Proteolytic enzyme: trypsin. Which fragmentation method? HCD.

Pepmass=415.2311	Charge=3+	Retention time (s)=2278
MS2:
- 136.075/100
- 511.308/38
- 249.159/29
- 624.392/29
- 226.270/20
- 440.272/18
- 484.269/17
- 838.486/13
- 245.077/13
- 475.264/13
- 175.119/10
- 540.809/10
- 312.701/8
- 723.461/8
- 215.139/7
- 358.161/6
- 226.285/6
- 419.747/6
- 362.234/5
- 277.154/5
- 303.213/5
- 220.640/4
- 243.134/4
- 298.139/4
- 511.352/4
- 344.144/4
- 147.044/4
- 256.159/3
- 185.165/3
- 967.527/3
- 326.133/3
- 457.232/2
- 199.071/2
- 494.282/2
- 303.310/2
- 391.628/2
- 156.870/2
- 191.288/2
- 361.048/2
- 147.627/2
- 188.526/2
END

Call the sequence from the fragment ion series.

The 3+ precursor ion, m/z 415.2311, has neutral mass 1242.671 Da.

y ladder, read from the C-terminal end, beginning with water plus a proton (19.018):
y1 175.119: +156.101 = R
y2 303.213: +128.094 = K
y3 440.272: +137.059 = H
y4 511.308: +71.036 = A
y5 624.392: +113.084 = L/I
y6 723.461: +99.069 = V
y7 838.486: +115.025 = D
y8 967.527: +129.041 = E
MH+ - last y ion: 276.15 = a gap consistent with L/I + Y

These steps get as far as <gap 276.15>EDVLAHKR, leaving the gaps open. Each L may be isoleucine.

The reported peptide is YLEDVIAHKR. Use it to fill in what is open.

The gap of 276.15 is YL, calculated 276.147.
The whole peptide comes to 1242.672 Da, against 1242.671 measured.

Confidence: high
Peak labels:
175.119,y1
303.213,y2
440.272,y3
220.640,y3^2
511.308,y4
256.159,y4^2
624.392,y5
312.701,y5^2
723.461,y6
362.234,y6^2
838.486,y7
419.747,y7^2
967.527,y8
484.269,y8^2
540.809,y9^2
277.154,b2
494.282,y4-NH3
475.264,y8-H2O^2
249.159,a2
215.139,LE-CO internal
243.134,LE internal
245.077,ED internal
326.133,EDV-H2O internal
344.144,EDV internal
358.161,LED internal
136.075,imm(Y)